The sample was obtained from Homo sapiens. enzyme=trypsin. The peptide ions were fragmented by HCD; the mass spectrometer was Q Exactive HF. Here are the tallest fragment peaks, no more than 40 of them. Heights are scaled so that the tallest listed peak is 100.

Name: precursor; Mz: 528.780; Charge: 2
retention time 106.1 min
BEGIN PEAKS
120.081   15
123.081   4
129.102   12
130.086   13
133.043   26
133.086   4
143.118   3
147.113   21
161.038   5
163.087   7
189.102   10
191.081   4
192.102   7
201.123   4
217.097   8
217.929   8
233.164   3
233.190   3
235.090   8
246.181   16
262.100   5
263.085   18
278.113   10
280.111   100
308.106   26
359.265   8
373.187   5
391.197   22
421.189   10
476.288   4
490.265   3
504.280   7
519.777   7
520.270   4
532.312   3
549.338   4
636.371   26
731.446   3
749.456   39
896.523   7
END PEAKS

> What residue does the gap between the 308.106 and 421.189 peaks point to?
Between the peaks lies a gap of 113.083, matching leucine or isoleucine (L/I), for which the residue mass is 113.084.

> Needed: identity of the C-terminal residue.
K, lysine.

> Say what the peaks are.
280.111 a2
749.456 y6
636.371 y5
133.043 a1
308.106 b2
391.197 int. LSW(+3.99)
147.113 y1
246.181 y2
120.081 immonium F
130.086 y1-NH3
129.102 y1-H2O
421.189 b3
278.113 int. SW(+3.99)
359.265 y3
896.523 y7
519.777 prec-H2O 2+
504.280 int. LSW(+3.99)L
373.187 int. LSW(+3.99)-H2O
201.123 int. LS
520.270 prec-NH3 2+
549.338 y4
532.312 y4-NH3
731.446 y6-H2O
490.265 int. SW(+3.99)LV

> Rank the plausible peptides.
C(+57.02)FLSW(+3.99)LVK
Confidence in the match: 0.90

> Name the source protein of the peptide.
Regulator of nonsense transcripts 1 (UPF1, Q92900), residues 237 to 244.